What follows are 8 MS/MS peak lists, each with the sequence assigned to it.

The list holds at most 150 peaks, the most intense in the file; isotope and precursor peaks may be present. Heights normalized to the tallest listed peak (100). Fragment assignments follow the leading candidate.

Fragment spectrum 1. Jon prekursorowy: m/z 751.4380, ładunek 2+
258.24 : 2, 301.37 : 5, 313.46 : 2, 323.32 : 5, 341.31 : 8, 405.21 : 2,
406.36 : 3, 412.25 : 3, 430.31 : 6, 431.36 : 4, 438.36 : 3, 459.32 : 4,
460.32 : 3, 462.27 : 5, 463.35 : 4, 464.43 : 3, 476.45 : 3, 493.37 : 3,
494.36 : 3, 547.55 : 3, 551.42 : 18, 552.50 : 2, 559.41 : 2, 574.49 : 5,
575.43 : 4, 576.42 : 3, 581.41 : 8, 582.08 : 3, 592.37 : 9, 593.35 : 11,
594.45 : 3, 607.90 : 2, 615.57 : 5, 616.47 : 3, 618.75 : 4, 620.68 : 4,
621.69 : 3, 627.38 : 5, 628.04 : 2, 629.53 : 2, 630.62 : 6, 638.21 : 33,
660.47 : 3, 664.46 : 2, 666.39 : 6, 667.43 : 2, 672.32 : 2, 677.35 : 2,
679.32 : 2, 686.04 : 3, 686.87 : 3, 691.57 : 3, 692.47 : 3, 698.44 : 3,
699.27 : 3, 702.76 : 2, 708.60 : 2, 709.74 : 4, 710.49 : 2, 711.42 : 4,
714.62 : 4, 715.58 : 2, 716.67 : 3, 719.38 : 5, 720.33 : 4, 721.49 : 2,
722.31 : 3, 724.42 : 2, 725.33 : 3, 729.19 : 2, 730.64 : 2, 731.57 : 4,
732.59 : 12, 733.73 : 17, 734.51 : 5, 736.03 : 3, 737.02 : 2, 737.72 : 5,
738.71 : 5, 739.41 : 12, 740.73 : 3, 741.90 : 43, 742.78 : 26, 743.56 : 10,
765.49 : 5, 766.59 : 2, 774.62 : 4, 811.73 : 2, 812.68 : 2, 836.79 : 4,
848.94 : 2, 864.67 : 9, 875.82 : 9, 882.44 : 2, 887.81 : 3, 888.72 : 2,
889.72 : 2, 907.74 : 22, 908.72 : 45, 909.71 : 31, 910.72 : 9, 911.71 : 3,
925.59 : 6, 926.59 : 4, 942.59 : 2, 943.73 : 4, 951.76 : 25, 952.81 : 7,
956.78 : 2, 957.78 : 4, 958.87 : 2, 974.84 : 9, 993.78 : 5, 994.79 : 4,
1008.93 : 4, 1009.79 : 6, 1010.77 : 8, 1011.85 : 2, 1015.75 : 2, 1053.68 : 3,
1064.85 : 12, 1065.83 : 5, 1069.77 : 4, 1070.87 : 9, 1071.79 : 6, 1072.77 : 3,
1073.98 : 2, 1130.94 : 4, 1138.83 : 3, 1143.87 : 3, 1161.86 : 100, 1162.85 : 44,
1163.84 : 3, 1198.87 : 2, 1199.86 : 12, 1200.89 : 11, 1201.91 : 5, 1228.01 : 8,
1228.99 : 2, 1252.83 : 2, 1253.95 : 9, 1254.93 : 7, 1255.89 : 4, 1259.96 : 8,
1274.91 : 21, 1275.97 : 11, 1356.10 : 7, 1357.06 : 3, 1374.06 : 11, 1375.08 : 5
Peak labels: 551.42 y4; 864.67 y7 +VVD; 993.78 y8 +E; 1161.86 y10 +PA; 1274.91 y11 +L; 638.21 y11²⁺; 1374.06 y12 +V; 737.72 b7; 836.79 b8 +V; 951.76 b9 +D; 1228.01 b11 +LY; 313.46 a3; 1199.86 a11; 1064.85 y9 or b10; 552.50 y4 13C; 952.81 b9 13C; 1162.85 y10 13C; 1228.99 b11 13C; 1275.97 y11 13C; 1375.08 y12 13C
ID: KVLPAEVVDLYQK
Estimated confidence: very high, 99%
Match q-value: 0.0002; Organism: Selaginella moellendorffii; Observed mass: 1500.861 Da

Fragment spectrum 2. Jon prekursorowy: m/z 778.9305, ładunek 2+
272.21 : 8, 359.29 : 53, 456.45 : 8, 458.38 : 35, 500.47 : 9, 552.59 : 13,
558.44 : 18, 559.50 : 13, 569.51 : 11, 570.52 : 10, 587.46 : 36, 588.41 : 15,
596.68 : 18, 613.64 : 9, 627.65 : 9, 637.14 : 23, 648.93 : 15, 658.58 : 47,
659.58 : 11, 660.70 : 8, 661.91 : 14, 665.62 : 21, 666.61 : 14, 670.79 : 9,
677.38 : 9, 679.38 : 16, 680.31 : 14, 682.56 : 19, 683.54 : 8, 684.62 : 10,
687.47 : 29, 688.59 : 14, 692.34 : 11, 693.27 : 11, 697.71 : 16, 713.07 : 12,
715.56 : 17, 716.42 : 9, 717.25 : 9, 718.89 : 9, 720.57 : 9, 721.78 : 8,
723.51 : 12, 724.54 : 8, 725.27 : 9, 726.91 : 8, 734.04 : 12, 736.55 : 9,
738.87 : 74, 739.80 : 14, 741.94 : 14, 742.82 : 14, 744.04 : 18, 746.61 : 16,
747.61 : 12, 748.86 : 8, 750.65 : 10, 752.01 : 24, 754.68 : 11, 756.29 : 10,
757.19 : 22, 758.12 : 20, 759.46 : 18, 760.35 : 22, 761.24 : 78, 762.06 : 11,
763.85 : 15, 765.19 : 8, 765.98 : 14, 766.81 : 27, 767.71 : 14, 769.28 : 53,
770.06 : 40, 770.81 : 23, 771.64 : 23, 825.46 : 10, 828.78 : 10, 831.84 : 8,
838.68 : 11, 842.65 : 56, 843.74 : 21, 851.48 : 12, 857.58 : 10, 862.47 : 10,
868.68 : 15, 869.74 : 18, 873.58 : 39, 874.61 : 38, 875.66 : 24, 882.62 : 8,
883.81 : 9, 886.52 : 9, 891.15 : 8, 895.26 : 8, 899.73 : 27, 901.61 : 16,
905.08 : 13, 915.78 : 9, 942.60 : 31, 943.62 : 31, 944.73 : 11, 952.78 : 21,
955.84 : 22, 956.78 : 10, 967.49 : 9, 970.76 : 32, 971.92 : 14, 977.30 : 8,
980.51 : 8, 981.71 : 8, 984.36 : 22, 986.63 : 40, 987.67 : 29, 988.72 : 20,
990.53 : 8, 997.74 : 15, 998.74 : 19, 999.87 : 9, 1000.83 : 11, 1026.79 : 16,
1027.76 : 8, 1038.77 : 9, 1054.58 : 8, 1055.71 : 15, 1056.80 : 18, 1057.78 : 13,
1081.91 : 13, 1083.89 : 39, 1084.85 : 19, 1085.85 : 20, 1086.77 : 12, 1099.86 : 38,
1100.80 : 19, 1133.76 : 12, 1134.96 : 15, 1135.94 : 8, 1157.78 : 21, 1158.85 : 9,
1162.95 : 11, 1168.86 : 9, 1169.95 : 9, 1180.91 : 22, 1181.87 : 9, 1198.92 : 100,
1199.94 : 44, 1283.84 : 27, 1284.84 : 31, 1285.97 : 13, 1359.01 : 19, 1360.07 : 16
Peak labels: 359.29 y3 +PDK; 458.38 y4 +V; 587.46 y5 +E; 658.58 y6 +A; 842.65 y8 +AL; 955.84 y9 +L; 1026.79 y10 +A; 1083.89 y11 +G; 1359.01 y14 +SST; 715.56 b8; 899.73 b10 +AL; 970.76 b11 +A; 1099.86 b12 +E; 1198.92 b13 +V; 456.45 b5-H2O; 882.62 b10-NH3; 952.78 b11-H2O; 1180.91 b13-H2O; 588.41 y5 13C; 659.58 y6 13C; 716.42 b8 13C; 843.74 y8 13C; 956.78 y9 13C; 971.92 b11 13C; 1027.76 y10 13C; 1084.85 y11 13C; 1100.80 b12 13C; 1181.87 b13-H2O 13C; 1199.94 b13 13C; 1360.07 y14 13C
ID: VVSSTGALALAEVPDK
Estimated confidence: very high, 99%
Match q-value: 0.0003; Observed mass: 1555.846 Da

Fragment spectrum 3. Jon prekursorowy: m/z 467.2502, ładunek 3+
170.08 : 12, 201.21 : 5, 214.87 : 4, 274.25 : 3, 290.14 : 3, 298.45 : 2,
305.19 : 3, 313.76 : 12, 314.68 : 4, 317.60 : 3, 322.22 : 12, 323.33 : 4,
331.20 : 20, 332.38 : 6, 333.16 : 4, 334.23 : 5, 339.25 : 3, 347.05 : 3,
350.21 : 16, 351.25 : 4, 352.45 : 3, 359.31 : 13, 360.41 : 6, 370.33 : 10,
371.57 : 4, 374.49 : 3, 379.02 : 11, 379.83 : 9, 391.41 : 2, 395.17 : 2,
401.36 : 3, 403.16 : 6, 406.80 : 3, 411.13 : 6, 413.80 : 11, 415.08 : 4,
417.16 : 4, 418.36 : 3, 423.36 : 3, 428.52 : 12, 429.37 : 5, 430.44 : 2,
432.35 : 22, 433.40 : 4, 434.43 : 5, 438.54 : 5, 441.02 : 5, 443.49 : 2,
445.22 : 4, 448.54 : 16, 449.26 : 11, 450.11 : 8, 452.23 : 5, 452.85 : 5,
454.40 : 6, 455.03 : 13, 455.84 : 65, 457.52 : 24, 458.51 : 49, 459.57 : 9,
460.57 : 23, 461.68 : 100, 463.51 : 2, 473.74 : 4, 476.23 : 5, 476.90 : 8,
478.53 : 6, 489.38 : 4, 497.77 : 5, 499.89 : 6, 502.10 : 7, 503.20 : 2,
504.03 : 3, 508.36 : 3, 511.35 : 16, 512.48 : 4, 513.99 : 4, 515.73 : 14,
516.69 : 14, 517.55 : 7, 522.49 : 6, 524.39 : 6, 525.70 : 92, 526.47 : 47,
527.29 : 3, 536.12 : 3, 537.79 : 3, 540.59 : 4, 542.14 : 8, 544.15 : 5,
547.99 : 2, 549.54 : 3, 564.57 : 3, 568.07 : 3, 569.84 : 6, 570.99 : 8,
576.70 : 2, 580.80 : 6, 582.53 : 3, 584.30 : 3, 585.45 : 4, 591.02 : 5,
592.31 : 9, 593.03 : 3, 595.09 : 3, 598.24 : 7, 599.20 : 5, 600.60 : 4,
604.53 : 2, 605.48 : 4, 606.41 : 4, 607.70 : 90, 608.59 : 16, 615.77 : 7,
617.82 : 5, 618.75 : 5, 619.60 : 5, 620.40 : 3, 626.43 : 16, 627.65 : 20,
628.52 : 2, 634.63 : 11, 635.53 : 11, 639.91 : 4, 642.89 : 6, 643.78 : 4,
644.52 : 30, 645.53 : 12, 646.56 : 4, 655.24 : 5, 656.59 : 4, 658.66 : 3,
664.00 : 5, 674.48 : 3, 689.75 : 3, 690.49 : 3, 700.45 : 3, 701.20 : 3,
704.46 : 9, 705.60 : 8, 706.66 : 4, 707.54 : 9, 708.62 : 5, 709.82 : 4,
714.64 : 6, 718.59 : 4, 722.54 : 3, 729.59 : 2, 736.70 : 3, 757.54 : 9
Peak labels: 331.20 y3 +LAK; 428.52 y4 +P; 644.52 y6 +SE; 757.54 y7 +L; 525.70 y10²⁺ +VGH; 607.70 y11²⁺ +Y; 350.21 b2 +WY; 449.26 b3 +V; 379.02 b6²⁺ +GHL; 627.65 b11²⁺; 322.22 a2 or b5²⁺; 461.68 precursor-H2O³⁺; 351.25 b2 13C; 645.53 y6 13C
ID: WYVGHLSEPLAK
Estimated confidence: very high, 99%
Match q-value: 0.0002; Observed mass: 1398.729 Da

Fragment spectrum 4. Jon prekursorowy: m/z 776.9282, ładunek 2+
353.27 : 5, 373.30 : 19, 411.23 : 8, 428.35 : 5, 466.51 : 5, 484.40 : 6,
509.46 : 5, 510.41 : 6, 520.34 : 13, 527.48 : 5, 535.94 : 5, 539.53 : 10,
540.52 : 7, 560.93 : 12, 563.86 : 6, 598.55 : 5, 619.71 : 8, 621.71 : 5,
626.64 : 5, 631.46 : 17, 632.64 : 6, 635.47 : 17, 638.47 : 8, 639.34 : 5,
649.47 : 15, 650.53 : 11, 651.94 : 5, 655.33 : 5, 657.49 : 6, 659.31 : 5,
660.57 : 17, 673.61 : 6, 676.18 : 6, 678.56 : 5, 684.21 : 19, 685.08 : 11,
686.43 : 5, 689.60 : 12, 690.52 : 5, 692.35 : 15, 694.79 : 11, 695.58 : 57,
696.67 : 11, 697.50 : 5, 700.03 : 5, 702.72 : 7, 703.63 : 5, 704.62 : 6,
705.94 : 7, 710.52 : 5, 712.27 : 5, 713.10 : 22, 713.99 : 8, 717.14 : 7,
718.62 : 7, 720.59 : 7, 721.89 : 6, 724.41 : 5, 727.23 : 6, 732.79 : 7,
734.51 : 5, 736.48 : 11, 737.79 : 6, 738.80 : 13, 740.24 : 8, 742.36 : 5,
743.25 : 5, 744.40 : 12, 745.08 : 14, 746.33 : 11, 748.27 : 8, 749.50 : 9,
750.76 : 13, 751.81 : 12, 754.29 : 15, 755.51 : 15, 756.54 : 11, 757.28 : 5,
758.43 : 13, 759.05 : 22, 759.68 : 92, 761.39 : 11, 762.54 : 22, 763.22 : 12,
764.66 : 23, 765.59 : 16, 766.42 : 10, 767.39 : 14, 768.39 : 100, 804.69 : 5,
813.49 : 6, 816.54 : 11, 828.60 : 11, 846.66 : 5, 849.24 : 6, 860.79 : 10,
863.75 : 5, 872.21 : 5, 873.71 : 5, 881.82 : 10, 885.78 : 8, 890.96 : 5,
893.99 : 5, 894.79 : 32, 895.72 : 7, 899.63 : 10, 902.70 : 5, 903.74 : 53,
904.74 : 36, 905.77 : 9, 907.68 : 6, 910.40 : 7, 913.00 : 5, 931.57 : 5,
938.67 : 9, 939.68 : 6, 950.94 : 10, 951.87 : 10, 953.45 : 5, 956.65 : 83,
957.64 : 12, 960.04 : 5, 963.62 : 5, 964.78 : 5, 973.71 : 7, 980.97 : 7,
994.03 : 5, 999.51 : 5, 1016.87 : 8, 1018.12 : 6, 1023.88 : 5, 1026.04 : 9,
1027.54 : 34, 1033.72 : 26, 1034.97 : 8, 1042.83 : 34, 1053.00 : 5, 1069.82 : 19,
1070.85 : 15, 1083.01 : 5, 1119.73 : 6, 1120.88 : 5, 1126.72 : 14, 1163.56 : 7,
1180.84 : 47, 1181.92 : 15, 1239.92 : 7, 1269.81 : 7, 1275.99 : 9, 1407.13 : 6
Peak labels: 373.30 y3 +PEK; 520.34 y4 +F; 657.49 y5 +H; 899.63 y7 +QN; 956.65 y8 +G; 1069.82 y9 +L; 1269.81 y11 +SL; 635.47 y11²⁺; 484.40 b5; 1033.72 b10; 1180.84 b11 +F; 466.51 b5-H2O; 764.66 b8-H2O; 768.39 precursor-H2O²⁺; 957.64 y8 13C; 1070.85 y9 13C; 1181.92 b11 13C
ID: GIISLLGQNHFPEK
Estimated confidence: very high, 99%
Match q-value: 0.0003; Observed mass: 1551.842 Da

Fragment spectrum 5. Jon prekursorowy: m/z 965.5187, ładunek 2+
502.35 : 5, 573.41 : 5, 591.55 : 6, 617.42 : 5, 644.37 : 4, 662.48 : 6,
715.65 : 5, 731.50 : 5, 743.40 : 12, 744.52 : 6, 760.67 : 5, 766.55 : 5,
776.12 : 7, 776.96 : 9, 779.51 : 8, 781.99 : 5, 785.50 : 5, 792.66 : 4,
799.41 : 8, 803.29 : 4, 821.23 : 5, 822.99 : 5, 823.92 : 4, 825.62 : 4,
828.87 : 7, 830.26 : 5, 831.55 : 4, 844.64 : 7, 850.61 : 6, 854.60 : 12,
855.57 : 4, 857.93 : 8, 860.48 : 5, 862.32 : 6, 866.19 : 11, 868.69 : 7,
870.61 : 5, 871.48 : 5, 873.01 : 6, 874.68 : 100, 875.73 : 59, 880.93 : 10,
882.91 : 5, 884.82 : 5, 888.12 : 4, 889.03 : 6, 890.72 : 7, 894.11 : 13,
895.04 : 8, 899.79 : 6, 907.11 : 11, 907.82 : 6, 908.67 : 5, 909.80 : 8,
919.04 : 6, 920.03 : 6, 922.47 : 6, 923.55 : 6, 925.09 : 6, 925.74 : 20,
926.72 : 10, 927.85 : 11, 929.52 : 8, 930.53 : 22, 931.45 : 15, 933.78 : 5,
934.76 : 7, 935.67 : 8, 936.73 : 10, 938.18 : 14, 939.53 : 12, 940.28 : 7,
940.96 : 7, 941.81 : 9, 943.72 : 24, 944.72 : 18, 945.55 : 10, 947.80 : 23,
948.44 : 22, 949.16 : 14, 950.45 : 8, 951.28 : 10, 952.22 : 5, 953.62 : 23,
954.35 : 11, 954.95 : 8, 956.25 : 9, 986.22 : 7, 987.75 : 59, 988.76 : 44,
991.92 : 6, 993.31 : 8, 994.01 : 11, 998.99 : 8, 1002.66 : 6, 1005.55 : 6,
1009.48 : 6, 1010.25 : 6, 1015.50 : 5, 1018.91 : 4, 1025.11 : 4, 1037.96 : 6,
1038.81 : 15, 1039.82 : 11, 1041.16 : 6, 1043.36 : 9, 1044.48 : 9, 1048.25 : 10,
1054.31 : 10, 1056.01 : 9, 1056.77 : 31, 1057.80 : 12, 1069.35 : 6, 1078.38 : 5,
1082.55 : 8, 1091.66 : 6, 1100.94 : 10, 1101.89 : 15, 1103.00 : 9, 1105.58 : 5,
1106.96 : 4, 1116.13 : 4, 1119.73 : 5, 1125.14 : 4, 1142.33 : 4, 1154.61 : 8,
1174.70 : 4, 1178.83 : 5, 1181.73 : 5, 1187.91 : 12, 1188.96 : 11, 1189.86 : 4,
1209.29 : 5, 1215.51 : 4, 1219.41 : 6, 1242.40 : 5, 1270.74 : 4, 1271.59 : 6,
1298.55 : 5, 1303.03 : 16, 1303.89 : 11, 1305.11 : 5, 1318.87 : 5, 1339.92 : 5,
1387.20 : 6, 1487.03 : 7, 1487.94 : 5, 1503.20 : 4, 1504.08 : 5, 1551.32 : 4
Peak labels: 591.55 y5; 874.68 y8 +PDA; 987.75 y9 +L; 1100.94 y10 +I; 1187.91 y11 +S; 1303.03 y12 +D; 880.93 y17²⁺; 943.72 b10; 1056.77 b11 +L; 1339.92 b14 +PDA; 925.74 b10-H2O; 1038.81 b11-H2O; 715.65 a8; 875.73 y8 13C; 926.72 b10-H2O 13C; 944.72 b10 13C; 988.76 y9 13C; 1039.82 b11-H2O 13C; 1057.80 b11 13C; 1188.96 y11 13C; 1303.89 y12 13C
ID: VAAGESLDSILPDAFAVVR
Estimated confidence: very high, 99%
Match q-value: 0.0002; Organism: Selaginella moellendorffii; Observed mass: 1929.023 Da

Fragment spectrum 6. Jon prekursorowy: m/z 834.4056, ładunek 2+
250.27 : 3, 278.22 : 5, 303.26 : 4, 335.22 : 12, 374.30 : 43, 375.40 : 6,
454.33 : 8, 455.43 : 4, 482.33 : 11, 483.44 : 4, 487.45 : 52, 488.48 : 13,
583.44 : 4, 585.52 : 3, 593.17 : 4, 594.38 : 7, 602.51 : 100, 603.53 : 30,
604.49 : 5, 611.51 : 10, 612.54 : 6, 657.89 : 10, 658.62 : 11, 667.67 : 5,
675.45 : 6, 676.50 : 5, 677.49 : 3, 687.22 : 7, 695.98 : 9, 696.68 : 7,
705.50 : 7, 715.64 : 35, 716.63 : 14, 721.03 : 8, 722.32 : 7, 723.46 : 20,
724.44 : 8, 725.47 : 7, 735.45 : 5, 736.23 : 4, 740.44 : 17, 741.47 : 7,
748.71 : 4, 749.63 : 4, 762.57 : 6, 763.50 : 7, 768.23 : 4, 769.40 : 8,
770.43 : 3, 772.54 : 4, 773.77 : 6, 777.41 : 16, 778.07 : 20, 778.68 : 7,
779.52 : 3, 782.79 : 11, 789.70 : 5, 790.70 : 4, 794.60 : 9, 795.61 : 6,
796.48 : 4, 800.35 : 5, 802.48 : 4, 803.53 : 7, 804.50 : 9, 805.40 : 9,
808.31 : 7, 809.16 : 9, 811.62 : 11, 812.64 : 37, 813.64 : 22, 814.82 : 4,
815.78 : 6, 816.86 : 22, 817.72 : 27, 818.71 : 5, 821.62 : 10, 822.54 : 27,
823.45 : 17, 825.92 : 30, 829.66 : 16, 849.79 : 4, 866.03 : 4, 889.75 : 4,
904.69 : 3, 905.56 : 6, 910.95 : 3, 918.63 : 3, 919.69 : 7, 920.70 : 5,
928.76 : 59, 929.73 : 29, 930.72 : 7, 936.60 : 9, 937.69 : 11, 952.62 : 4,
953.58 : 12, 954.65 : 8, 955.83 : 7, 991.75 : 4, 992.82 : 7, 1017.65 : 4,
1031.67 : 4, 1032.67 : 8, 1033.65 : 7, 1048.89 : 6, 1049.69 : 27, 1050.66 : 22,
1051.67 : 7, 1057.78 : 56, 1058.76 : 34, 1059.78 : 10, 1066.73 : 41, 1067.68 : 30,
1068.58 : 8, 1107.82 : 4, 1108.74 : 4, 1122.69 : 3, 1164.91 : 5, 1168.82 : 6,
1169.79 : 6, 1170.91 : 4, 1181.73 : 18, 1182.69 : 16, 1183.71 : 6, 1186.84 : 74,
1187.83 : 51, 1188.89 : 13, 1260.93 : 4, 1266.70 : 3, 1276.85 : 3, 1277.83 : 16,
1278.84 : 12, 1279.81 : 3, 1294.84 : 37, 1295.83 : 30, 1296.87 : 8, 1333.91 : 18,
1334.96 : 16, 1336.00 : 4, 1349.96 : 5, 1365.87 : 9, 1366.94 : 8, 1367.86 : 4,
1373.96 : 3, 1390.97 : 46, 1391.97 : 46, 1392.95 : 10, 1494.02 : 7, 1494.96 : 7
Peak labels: 374.30 y3 +AQR; 487.45 y4 +I; 602.51 y5 +D; 715.64 y6 +I; 829.66 y7 +N; 928.76 y8 +V; 1057.78 y9 +E; 1186.84 y10 +E; 1333.91 y11 +F; 1390.97 y12 +G; 695.98 y12²⁺; 278.22 b2 +NY; 335.22 b3 +G; 482.33 b4 +F; 611.51 b5 +E; 740.44 b6 +E; 953.58 b8 +VN; 1066.73 b9 +I; 1181.73 b10 +D; 1294.84 b11 +I; 1365.87 b12 +A; 1494.02 b13 +Q; 811.62 y7-H2O; 812.64 y7-NH3; 1168.82 y10-H2O; 1169.79 y10-NH3; 594.38 b5-NH3; 723.46 b6-NH3; 821.62 b7-H2O; 822.54 b7-NH3; 936.60 b8-NH3; 1049.69 b9-NH3; 1276.85 b11-H2O; 1277.83 b11-NH3; 250.27 a2; 454.33 a4; 583.44 a5; 375.40 y3 13C; 483.44 b4 13C; 488.48 y4 13C; 603.53 y5 13C; 716.63 y6 13C; 724.44 b6-NH3 13C; 741.47 b6 13C; 813.64 y7-NH3 13C; 823.45 b7-NH3 13C; 929.73 y8 13C; 954.65 b8 13C; 1050.66 b9-NH3 13C; 1058.76 y9 13C; 1067.68 b9 13C; 1170.91 y10-NH3 13C; 1182.69 b10 13C; 1187.83 y10 13C; 1278.84 b11-NH3 13C; 1295.83 b11 13C; 1334.96 y11 13C; 1366.94 b12 13C; 1391.97 y12 13C; 1494.96 b13 13C
ID: NYGFEEVNIDIAQR
Estimated confidence: very high, 99%
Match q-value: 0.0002; Observed mass: 1666.797 Da

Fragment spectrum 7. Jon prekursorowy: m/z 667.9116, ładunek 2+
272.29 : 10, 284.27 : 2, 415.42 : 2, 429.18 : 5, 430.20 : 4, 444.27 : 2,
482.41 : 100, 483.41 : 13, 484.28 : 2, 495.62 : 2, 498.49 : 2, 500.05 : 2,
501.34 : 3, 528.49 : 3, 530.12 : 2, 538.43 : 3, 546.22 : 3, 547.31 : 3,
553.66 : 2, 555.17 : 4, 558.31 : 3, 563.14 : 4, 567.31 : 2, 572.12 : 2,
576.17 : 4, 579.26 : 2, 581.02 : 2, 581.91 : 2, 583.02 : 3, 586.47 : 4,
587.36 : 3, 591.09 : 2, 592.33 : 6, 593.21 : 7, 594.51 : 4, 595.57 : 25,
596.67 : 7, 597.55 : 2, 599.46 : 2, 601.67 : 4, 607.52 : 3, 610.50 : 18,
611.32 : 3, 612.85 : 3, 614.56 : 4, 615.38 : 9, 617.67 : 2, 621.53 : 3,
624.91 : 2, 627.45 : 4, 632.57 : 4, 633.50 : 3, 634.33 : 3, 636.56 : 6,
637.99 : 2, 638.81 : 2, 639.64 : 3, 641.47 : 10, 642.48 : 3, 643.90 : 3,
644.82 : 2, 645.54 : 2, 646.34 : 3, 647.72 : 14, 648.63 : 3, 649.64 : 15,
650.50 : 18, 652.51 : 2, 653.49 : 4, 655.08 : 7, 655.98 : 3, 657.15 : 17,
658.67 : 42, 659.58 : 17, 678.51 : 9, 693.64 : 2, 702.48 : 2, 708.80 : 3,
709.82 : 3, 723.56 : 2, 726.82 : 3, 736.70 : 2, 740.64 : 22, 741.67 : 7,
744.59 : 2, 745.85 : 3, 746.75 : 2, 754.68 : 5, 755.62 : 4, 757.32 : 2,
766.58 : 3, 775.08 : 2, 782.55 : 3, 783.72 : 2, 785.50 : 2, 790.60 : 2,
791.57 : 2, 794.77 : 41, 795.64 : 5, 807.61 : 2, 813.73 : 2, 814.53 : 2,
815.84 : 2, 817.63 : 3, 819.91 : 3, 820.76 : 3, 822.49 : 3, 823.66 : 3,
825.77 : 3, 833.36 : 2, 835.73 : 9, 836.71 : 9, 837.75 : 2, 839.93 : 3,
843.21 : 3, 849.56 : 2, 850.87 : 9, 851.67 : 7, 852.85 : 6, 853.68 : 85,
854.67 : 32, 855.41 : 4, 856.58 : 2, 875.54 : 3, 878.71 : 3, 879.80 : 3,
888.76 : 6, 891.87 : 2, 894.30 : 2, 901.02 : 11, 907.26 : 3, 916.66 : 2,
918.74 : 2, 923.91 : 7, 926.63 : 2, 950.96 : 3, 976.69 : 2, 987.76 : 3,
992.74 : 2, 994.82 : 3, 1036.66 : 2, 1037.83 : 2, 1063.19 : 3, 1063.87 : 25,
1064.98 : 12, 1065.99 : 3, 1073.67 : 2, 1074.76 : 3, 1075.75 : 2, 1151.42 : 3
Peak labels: 272.29 y2 +PR; 482.41 y4 +PI; 595.57 y5 +L; 836.71 y7 +QL; 994.82 y9 +AS; 627.45 b7; 740.64 b8 +L; 853.68 b9 +L; 1063.87 b11 +PI; 610.50 b7-NH3; 723.56 b8-NH3; 835.73 b9-H2O; 658.67 precursor-H2O²⁺; 483.41 y4 13C; 596.67 y5 13C; 611.32 b7-NH3 13C; 741.67 b8 13C; 837.75 y7 13C; 854.67 b9 13C; 1064.98 b11 13C
ID: VAVAASQLLPIPR
Estimated confidence: very high, 99%
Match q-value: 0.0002; Observed mass: 1333.809 Da

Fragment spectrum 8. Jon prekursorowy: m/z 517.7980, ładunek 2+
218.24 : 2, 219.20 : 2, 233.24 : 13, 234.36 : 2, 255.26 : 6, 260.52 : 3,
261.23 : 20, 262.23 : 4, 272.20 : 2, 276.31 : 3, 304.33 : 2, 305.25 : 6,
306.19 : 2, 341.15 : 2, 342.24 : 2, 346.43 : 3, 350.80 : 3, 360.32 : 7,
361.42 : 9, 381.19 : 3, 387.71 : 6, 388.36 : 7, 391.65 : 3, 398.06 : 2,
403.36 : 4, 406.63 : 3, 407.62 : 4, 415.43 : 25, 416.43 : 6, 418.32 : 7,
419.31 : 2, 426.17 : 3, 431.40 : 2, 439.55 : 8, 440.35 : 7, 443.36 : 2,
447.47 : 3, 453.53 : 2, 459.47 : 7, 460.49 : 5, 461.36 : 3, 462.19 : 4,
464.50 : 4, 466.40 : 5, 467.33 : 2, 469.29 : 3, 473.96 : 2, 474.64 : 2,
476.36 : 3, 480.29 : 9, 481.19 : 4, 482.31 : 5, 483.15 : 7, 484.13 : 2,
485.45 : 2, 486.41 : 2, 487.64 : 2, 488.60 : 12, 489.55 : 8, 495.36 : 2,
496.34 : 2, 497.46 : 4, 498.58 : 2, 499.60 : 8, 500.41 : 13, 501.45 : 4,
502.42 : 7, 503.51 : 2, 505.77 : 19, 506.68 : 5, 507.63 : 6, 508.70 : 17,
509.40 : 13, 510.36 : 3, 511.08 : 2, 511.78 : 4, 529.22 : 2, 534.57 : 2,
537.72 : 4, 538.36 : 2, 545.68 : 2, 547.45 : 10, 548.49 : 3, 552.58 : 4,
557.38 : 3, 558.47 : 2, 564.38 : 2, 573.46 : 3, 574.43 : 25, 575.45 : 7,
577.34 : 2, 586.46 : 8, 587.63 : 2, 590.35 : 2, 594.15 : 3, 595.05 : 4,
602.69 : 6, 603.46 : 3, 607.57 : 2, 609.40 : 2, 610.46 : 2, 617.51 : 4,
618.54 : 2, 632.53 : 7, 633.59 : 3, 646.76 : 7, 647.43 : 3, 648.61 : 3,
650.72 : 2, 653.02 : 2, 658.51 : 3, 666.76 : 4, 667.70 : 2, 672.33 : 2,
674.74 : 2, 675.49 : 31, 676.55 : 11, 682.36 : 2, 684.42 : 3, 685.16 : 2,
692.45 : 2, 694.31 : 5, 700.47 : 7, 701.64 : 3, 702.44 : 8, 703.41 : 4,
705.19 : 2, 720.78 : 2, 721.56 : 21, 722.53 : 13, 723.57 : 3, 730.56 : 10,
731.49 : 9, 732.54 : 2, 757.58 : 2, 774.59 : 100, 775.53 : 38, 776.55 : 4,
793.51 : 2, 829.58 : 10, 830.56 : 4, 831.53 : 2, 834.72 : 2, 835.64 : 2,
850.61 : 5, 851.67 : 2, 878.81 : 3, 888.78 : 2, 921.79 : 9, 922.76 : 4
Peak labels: 218.24 y2 +AK; 305.25 y3 +S; 547.45 y5 +EL; 675.49 y6 +Q; 774.59 y7 +V; 261.23 b2 +LF; 360.32 b3 +V; 617.51 b5 +QE; 730.56 b6 +L; 658.51 y6-NH3; 233.24 a2; 548.49 y5 13C; 618.54 b5 13C; 676.55 y6 13C; 775.53 y7 13C
ID: LFVQELSAK
Estimated confidence: very high, 99%
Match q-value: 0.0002; Observed mass: 1033.581 Da

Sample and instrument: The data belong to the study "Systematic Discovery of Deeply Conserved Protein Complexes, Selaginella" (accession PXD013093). This one is from Selaginella moellendorffii. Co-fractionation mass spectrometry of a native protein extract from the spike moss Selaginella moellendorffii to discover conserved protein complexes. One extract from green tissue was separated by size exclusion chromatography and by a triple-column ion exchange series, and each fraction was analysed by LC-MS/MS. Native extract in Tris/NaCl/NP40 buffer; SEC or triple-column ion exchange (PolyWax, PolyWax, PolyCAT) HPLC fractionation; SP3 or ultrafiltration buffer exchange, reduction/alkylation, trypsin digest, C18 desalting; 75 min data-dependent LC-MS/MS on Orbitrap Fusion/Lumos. Enzyme: trypsin. Instrument: Orbitrap Fusion Lumos. Fragment tolerance: 0.5 m/z.